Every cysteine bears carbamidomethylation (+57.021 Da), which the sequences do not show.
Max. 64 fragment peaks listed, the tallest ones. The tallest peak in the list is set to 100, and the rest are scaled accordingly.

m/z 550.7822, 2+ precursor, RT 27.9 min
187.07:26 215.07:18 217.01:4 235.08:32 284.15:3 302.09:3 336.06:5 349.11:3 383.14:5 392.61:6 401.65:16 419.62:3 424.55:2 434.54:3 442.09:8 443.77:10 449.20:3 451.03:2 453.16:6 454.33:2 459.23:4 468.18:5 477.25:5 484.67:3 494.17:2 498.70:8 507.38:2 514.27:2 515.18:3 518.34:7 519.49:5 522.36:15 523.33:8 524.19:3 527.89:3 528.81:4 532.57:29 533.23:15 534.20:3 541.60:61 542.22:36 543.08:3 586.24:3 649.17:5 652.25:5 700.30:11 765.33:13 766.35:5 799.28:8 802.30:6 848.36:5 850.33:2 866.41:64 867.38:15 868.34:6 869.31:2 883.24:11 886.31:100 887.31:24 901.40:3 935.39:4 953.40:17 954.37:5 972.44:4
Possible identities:
#1 TLSVNHLTSE: very strong, 99%
PTMs: none
Mass error: -1.0 ppm
Matched intensity: 64%
Backbone bonds with an ion: 8 of 9
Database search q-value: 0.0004
Measured neutral mass: 1099.550 Da
Specificity: one end was not made by the enzyme
Matched peaks:
187.07 26 a2
215.07 18 b2
217.01 4 y2-H2O
235.08 32 y2
284.15 3 b3-H2O
302.09 3 b3
336.06 5 y3
349.11 3 ?
383.14 5 b4-H2O
392.61 6 ?
401.65 16 ?
419.62 3 ?
424.55 2 ?
434.54 3 ?
442.09 8 ?
443.77 10 y8^2+
449.20 3 y4
451.03 2 ?
453.16 6 ?
454.33 2 ?
459.23 4 ?
468.18 5 ?
477.25 5 ?
484.67 3 ?
494.17 2 ?
498.70 8 ?
507.38 2 ?
514.27 2 ?
515.18 3 b5
518.34 7 ?
519.49 5 ?
522.36 15 ?
523.33 8 ?
524.19 3 ?
527.89 3 ?
528.81 4 ?
532.57 29 ?
533.23 15 ?
534.20 3 ?
541.60 61 precursor-H2O^2+
542.22 36 ?
543.08 3 ?
586.24 3 y5
649.17 5 ?
652.25 5 b6
700.30 11 y6
765.33 13 b7
766.35 5 b7 M+1
799.28 8 y7
802.30 6 ?
848.36 5 b8-H2O
850.33 2 ?
866.41 64 b8
867.38 15 b8 M+1
868.34 6 ?
869.31 2 ?
883.24 11 ?
886.31 100 y8
887.31 24 y8 M+1
901.40 3 ?
935.39 4 b9-H2O
953.40 17 b9
954.37 5 b9 M+1
972.44 4 ?

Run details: Conditions of this sample: run type: standard; material: synthetic tryptic peptide pool. The peptide ions were fragmented by CID; the mass spectrometer was Orbitrap Fusion ETD. MS2 resolution: low (0.5 m/z tolerance). The peptides are synthetic standards.